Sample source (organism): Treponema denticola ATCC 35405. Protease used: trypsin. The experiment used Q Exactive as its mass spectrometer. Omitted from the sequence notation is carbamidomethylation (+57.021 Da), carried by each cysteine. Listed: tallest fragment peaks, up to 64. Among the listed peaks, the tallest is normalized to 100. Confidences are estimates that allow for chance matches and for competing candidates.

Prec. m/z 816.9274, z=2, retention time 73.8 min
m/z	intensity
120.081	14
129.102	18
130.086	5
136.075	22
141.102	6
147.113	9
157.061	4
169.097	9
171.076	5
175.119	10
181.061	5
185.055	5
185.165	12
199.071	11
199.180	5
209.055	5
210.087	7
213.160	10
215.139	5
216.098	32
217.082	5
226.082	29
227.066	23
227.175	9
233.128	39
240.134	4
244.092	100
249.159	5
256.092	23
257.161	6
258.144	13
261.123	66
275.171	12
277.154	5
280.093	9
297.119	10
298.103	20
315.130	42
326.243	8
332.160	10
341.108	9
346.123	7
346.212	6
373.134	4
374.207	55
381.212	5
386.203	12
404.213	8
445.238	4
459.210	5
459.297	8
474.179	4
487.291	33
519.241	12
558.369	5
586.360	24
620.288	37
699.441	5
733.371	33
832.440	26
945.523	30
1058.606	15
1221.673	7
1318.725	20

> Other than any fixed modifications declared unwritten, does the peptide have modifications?
No modifications to list.

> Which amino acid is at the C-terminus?
Lysine, written K.

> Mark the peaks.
[(244.092, "b2+"), (261.123, "int. PY"), (374.207, "int. PYI"), (315.130, "b3+"), (233.128, "int. PY-CO"), (620.288, "y5+"), (733.371, "y6+"), (487.291, "int. PYIL"), (216.098, "a2+"), (945.523, "y8+"), (226.082, "b2-H2O+"), (832.440, "y7+"), (586.360, "int. PYILV"), (227.066, "b2-NH3+"), (136.075, "imm Y"), (298.103, "b3-NH3+"), (1318.725, "y11+"), (129.102, "y1-H2O+"), (1058.606, "y9+"), (258.144, "y2-NH3+"), (386.203, "y3-H2O+"), (185.165, "int. LV-CO"), (275.171, "y2+"), (519.241, "y4+"), (199.071, "int. TD-H2O"), (332.160, "int. APY"), (297.119, "b3-H2O+"), (213.160, "int. LV"), (147.113, "y1+"), (169.097, "int. AP"), (227.175, "int. IL"), (326.243, "int. ILV"), (404.213, "y3+"), (346.123, "int. TDE"), (1221.673, "y10+"), (257.161, "y2-H2O+"), (141.102, "int. AP-CO"), (277.154, "int. YI"), (130.086, "y1-NH3+"), (699.441, "int. PYILVI"), (249.159, "int. YI-CO"), (459.210, "int. ITDE"), (215.139, "int. IT"), (217.082, "int. TD"), (199.180, "int. IL-CO"), (474.179, "int. TDEQ"), (373.134, "int. DEQ")]

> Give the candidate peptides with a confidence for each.
NEAPYILVITDEQK
Estimated confidence: 99%
Also possible: nothing close

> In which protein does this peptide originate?
Bacterial Pleckstrin homology domain-containing protein (TDE_1628, Q73M81), residues 91 to 104.

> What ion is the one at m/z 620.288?
Peak at m/z 620.288, assigned y5+: the last 5 residues (TDEQK), charge 1+.

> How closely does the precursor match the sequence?
The computed m/z is 816.9276; the error is therefore -0.2 ppm.

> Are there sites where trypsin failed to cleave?
No site was missed.